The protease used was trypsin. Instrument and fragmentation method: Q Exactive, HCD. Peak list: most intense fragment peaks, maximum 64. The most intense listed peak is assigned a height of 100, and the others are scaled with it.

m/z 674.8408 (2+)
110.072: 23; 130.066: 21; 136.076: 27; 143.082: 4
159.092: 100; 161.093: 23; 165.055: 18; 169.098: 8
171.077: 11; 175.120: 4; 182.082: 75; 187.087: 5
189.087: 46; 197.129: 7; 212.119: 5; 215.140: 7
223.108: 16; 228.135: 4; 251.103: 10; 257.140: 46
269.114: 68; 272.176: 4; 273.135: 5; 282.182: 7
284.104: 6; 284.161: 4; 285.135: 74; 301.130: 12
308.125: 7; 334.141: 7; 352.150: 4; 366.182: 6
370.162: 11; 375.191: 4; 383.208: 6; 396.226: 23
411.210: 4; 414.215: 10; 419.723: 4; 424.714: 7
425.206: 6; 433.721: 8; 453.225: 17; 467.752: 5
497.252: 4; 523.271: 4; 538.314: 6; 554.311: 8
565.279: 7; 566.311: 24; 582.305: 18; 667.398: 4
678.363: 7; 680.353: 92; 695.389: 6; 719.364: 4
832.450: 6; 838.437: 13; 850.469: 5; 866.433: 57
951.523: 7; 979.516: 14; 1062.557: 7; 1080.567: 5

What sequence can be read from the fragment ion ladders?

With m/z 674.8408 and charge 2+, the precursor has a neutral mass of 1347.667 Da.

The y-ion series, read from the C-terminus, with a start of 19.018 (water plus a proton):
y1 182.082: +163.064 = Y
y2 269.114: +87.032 = S
y3 370.162: +101.048 = T
Last y ion to whole peptide (MH+): 978.51 = a gap, left open

b series, N-terminal residue first, counted from a proton (1.007):
b2 285.135: +284.128 = a gap that may be F + H (this step gives no order)
b4 453.225: +168.090 = a gap that may be A + P (this step gives no order)
b5 566.311: +113.086 = L/I
b6 680.353: +114.042 = N
b7 866.433: +186.080 = W
b8 979.516: +113.083 = L/I
b9 1080.567: +101.051 = T
Remainder from the last b ion to MH+ minus water: 250.10 = a gap that may be S + Y (this step gives no order)

From these steps alone: <gap 284.128><gap 168.090>LNWLTSY. Leu and Ile weigh the same, so both are written L.

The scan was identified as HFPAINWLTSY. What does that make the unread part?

284.128 = HF (calculated 284.127)
168.090 = PA (calculated 168.090)
Its calculated mass is 1347.661 Da, and the precursor gives 1347.667.

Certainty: 99%
Annotated peaks: 110.072 -> H immonium, 136.076 -> Y immonium, 159.092 -> W immonium, 161.093 -> internal-TS-CO, 169.098 -> internal-PA, 171.077 -> internal-TS-H2O, 182.082 -> y1, 189.087 -> internal-TS, 197.129 -> internal-LT-H2O, 215.140 -> internal-LT, 228.135 -> internal-IN, 251.103 -> y2-H2O, 257.140 -> a2, 269.114 -> y2, 273.135 -> internal-NW-CO, 282.182 -> internal-PAI, 285.135 -> b2, 301.130 -> internal-NW, 352.150 -> y3-H2O, 370.162 -> y3, 396.226 -> internal-PAIN, 414.215 -> internal-INW, 424.714 -> b7-H2O++, 425.206 -> b7-NH3++, 433.721 -> b7++, 453.225 -> b4, 538.314 -> a5, 566.311 -> b5, 582.305 -> internal-PAINW, 680.353 -> b6, 695.389 -> internal-PAINWL, 838.437 -> a7, 866.433 -> b7, 951.523 -> a8, 979.516 -> b8, 1062.557 -> b9-H2O, 1080.567 -> b9